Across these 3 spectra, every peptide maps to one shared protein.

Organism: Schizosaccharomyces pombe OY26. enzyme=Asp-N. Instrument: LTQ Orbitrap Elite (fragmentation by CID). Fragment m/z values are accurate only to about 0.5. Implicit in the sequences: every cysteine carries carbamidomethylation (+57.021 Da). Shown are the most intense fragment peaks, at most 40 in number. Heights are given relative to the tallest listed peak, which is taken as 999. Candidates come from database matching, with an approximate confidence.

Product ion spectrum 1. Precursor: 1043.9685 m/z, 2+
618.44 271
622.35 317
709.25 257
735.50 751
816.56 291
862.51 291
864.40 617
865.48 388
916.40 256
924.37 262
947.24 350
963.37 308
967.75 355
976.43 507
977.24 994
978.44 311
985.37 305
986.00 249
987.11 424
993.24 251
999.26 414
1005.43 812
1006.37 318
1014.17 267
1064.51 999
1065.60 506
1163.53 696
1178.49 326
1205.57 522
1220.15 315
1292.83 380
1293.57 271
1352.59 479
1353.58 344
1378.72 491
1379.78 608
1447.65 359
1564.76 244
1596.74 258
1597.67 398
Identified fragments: 1064.51 = y(9)+; 735.50 = y(6)+; 1163.53 = y(10)+; 864.40 = y(7)+; 1065.60 = y(9)+ iso1; 1378.72 = y(12)+; 1352.59 = b(12)+; 865.48 = y(7)+ iso1; 1447.65 = b(13)-H2O+; 1353.58 = b(12)+ iso1; 622.35 = y(5)+; 924.37 = b(8)+; 1596.74 = b(14)+; 709.25 = b(6)+; 1564.76 = y(14)+
Peptide call: DEYDGESQVSLELMNKMV
Estimated probability: 99%

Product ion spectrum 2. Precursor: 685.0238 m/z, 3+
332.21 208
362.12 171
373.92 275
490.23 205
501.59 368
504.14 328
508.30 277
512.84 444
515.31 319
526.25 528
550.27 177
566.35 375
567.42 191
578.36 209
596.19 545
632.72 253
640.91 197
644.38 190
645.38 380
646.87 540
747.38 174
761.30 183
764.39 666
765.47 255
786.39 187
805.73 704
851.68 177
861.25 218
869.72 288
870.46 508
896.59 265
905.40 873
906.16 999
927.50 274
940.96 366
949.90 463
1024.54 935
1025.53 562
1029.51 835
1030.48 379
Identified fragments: 1024.54 = y(9)+; 905.40 = y(17)++; 1029.51 = b(10)+; 805.73 = y(15)++; 764.39 = y(7)+; 1025.53 = y(9)+ iso1; 646.87 = y(18)+++; 949.90 = b(18)++; 512.84 = y(9)++; 645.38 = b(12)++; 1030.48 = b(10)+ iso1; 566.35 = y(5)+; 515.31 = b(10)++ or b(5)+; 927.50 = y(8)+; 896.59 = y(17)-H2O++; 765.47 = y(7)+ iso1; 332.21 = y(6)++; 644.38 = b(6)+
Peptide call: DKAEAESKGLPYTPPLSLH
Estimated probability: 99%

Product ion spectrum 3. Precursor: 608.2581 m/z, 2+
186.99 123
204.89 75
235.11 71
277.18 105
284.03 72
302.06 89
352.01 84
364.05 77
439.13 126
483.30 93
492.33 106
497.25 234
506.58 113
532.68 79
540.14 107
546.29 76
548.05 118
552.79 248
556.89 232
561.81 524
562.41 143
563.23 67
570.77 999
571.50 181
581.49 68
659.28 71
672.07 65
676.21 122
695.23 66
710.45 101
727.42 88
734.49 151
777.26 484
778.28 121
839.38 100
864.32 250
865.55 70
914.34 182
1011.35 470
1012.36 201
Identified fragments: 570.77 = b(9)++; 561.81 = b(9)-H2O++; 777.26 = b(6)+; 1011.35 = b(8)+; 864.32 = b(7)+; 1012.36 = b(8)+ iso1; 914.34 = y(8)+; 439.13 = y(4)+; 186.99 = y(2)-H2O+; 676.21 = b(5)+; 778.28 = b(6)+ iso1; 540.14 = y(5)+; 302.06 = b(2)+; 352.01 = y(3)+; 204.89 = y(2)+; 284.03 = b(2)-H2O+; 659.28 = b(5)-NH3+
Peptide call: DWSRMTSFEG
Estimated probability: 99%

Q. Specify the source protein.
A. Probable arginine--tRNA ligase, cytoplasmic (mrs1, O74781).

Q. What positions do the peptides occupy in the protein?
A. DKAEAESKGLPYTPPLSLH (239-257), DEYDGESQVSLELMNKMV (301-318), DWSRMTSFEG (486-495).

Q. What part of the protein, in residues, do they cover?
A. 47 of 618 residues; coverage 8%.